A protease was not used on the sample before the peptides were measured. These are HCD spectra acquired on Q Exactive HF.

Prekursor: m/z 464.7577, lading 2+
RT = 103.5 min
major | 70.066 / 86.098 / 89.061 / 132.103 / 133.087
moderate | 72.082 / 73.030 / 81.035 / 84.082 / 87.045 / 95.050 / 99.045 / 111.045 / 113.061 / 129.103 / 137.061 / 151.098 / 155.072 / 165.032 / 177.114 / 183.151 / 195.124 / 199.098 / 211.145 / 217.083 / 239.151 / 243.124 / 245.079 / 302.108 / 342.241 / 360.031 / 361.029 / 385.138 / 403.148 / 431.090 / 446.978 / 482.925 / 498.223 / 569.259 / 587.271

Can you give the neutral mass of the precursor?
Using (m/z − 1.00728) × 2, the mass is 927.501 Da.

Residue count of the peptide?
9 residues.

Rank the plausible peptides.
* DEASIAPIL 99%

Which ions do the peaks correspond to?
132.103 -> y1, 342.241 -> y3, 245.079 -> b2, 403.148 -> b4, 587.271 -> b6, 385.138 -> b4-H2O, 498.223 -> b5-H2O, 569.259 -> b6-H2O, 217.083 -> a2, 70.066 -> imm. P, 86.098 -> imm. L/I

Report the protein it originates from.
FAD synthase (FLAD1, Q8NFF5), residues 289 to 297.

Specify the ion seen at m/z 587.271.
The ion at m/z 587.271 is b6, corresponding to the first 6 residues (DEASIA), charge 1+.

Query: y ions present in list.
y1 and y3.

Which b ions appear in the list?
b2, b4 and b6.